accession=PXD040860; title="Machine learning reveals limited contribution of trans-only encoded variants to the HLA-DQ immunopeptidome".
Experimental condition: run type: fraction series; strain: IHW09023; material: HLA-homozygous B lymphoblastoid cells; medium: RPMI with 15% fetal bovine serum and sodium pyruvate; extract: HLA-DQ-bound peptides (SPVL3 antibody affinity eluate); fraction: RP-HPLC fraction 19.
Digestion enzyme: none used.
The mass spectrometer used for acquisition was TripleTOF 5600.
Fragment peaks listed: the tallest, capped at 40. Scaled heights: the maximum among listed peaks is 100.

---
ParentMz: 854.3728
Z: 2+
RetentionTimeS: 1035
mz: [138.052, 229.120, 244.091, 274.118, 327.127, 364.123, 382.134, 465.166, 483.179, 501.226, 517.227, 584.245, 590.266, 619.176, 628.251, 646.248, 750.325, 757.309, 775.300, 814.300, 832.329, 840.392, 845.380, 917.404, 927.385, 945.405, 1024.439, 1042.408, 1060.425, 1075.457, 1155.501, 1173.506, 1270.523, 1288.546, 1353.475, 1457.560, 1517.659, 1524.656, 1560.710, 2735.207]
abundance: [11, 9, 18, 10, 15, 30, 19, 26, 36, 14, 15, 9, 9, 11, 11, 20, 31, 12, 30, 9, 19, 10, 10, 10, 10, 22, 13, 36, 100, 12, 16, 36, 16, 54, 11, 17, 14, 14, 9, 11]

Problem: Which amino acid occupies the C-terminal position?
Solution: Threonine, symbol T.

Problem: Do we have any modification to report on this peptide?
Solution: Modifications to report: none.

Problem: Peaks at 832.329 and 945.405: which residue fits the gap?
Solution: A gap of 113.076 fits leucine or isoleucine (L/I), residue mass 113.084.

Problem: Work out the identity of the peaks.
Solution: b3+ +EDH at 382.134 | b4+ +T at 483.179 | b5+ +Y at 646.248 | b6+ +E at 775.300 | b7+ +G at 832.329 | b8+ +L at 945.405 | b9+ +D at 1060.425 | b10+ +I at 1173.506 | b11+ +D at 1288.546 | b13+ +QT at 1517.659 | y5-H2O+ at 517.227 | y14-H2O+ at 1560.710 | b3-H2O+ at 364.123 | b4-H2O+ at 465.166 | b5-H2O+ at 628.251 | b6-H2O+ at 757.309 | b7-H2O+ at 814.300 | b8-H2O+ at 927.385 | b9-H2O+ at 1042.408 | b10-H2O+ at 1155.501 | b11-H2O+ at 1270.523 | b13-H2O++ at 750.325 | a8+ at 917.404 | prec-H2O++ at 845.380 | int(LD) at 229.120 | int(DQ) at 244.091

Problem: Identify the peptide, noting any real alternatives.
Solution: EDHTYEGLDIDQTAT
Conf.: confident

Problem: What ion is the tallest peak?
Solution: The peak at m/z 1060.425 is b9+: the first 9 residues (EDHTYEGLD), charge 1+.